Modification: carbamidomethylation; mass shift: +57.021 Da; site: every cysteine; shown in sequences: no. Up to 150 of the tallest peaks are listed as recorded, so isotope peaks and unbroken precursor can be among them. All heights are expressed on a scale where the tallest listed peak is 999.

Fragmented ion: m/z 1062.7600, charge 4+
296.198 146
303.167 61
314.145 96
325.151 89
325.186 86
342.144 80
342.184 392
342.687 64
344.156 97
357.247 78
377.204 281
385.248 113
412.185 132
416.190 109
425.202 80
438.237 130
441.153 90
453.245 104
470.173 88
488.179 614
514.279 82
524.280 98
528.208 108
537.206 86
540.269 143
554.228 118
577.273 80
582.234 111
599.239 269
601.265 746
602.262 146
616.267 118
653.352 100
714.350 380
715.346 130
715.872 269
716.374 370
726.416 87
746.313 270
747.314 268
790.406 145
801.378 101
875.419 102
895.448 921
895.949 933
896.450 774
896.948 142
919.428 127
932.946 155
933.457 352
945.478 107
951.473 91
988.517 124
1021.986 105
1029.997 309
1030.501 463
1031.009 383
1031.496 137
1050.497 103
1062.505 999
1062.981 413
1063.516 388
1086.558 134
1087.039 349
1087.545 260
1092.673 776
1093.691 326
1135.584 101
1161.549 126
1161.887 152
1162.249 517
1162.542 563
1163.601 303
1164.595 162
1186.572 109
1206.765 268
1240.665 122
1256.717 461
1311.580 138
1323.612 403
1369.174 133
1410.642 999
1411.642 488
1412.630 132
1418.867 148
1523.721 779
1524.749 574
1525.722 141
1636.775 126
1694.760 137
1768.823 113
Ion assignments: [(377.204, "y3"), (540.269, "y4"), (653.352, "y5"), (790.406, "y6"), (1050.497, "y8"), (1323.612, "y10"), (1410.642, "y11"), (1523.721, "y12"), (932.946, "y15++"), (875.419, "y14-H2O++"), (325.151, "b3-NH3"), (919.428, "b16-H2O++"), (342.184, "internal PMI"), (416.190, "internal RSGD"), (1411.642, "y11 13C")]
What it could be: {"(carb)-ALNEACESVIQTACKHIRSGDPMILSCLMEHLYTEK": "probable"}
Chemical formula: C178H291N51O59S5 | Theoretical neutral mass: 4246.9942 Da | Mass error: +3.9 ppm | Backbone bonds with an ion: 9 of 35 | Species: Homo sapiens | Precursor neutral mass: 4247.011 Da | Order not shown by the fragments: A1-D21, P22-I24, C27-L28, M29-E30, T34-K36

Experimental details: Organism(s): Homo sapiens. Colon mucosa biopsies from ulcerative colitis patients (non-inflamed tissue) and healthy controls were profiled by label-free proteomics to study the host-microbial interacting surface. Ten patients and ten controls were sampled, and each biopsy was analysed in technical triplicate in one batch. Sample conditions: material: colon mucosa biopsy (sigmoid); clinical group: healthy control; method: nanoLC C18, Q Exactive Plus, positive DDA, label-free. The proteins had been digested by trypsin. Fragmented by HCD.